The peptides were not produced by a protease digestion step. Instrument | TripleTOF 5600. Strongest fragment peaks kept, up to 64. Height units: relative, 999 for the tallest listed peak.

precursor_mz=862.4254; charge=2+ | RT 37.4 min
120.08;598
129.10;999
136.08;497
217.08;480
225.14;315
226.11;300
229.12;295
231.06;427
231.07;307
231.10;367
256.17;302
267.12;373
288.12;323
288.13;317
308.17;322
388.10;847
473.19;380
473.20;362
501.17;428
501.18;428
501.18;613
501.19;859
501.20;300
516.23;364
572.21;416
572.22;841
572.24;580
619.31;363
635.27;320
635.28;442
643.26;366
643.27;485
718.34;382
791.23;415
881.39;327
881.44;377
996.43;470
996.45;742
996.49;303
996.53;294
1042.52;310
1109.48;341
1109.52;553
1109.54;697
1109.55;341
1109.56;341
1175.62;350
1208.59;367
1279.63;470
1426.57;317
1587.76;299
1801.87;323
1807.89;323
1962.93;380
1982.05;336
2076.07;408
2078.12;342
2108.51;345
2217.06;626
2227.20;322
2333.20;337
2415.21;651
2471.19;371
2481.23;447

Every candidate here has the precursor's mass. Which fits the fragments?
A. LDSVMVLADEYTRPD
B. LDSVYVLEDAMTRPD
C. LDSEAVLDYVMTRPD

C, i.e. LDSEAVLDYVMTRPD.

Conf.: 99%
Explained peaks:
231.10 → y2
619.31 → y5
718.34 → y6
881.44 → y7
996.45 → y8
1109.52 → y9
1208.59 → y10
1279.63 → y11
229.12 → b2
516.23 → b5